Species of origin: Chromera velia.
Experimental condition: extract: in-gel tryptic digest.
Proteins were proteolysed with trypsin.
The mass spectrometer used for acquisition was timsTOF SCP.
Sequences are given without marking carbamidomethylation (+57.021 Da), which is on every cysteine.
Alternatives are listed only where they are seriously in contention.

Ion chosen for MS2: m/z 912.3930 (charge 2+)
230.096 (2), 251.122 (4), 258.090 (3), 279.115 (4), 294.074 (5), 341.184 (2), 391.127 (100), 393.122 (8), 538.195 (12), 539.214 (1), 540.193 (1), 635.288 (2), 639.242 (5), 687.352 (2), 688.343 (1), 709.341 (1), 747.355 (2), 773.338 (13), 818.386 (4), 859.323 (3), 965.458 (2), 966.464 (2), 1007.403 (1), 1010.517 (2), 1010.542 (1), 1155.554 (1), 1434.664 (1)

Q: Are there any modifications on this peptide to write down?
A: None to report.

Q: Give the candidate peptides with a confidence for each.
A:
#1 FMPDKQAFGYTFPCD [0.99]

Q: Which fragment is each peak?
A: {"294.074": "y2", "391.127": "y3", "538.195": "y4", "639.242": "y5", "859.323": "y7", "773.338": "y13²⁺", "279.115": "b2", "747.355": "b6", "818.386": "b7", "965.458": "b8", "635.288": "b11-NH3²⁺", "251.122": "a2", "230.096": "internal-PC-CO", "258.090": "internal-PC"}

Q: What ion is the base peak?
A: The ion y3 accounts for m/z 391.127: the last 3 residues (PCD), charge 1+.